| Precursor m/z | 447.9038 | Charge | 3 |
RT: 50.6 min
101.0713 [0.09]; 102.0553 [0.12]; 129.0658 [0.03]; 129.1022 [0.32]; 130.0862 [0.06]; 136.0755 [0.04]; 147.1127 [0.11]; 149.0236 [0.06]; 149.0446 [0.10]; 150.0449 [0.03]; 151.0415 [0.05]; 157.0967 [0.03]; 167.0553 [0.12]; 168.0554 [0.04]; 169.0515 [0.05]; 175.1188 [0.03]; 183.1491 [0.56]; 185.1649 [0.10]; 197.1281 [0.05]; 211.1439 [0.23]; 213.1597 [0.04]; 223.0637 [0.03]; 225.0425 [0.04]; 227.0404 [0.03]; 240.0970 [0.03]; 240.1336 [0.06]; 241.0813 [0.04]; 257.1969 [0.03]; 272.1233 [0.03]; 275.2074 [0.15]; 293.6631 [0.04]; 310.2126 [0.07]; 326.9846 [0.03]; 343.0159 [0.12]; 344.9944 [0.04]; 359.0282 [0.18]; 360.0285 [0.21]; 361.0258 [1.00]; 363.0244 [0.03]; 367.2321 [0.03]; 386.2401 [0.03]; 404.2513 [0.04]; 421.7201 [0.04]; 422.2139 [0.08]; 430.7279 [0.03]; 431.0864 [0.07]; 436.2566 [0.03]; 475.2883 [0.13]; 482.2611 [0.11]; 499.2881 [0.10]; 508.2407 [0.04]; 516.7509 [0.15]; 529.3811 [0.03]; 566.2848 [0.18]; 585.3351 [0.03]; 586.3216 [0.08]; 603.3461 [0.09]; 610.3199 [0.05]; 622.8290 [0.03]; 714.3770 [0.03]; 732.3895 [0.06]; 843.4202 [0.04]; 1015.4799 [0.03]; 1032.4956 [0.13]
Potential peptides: {"PIVGDQEQAEKK": "confident, 99%"}
Molecular formula: C57H96N16O21
Calculated mass: 1340.6936 Da
Matched intensity: 56%
Protein match: A-kinase anchor protein 3 (AKAP3, O75969)
Protein positions: 577-588
Taxon: Homo sapiens
Precursor neutral mass: 1340.690 Da
Identified fragments: imm. Q (101.0713), imm. E (102.0553), y1-18 (129.1022), y1-17 (130.0862), y1 (147.1127), VG internal (157.0967), a2 (183.1491), IV-28 internal (185.1649), b2 (211.1439), IV internal (213.1597), y2-18 (257.1969), VGD internal (272.1233), y2 (275.2074), y5-17^2 (293.6631), b3 (310.2126), b4 (367.2321), y3-18 (386.2401), y3 (404.2513), y7-18^2 (421.7201), y7-17^2 (422.2139), y7^2 (430.7279), y4 (475.2883), b5 (482.2611), y9-17^2 (508.2407), y9^2 (516.7509), y10^2 (566.2848), y5-18 (585.3351), y5-17 (586.3216), y5 (603.3461), b6 (610.3199), y11^2 (622.8290), y6-18 (714.3770), y6 (732.3895), y7-17 (843.4202), y9 (1032.4956)

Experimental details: Sample from Homo sapiens. Sample conditions: material: ejaculated spermatozoa. Fragmentation method: HCD.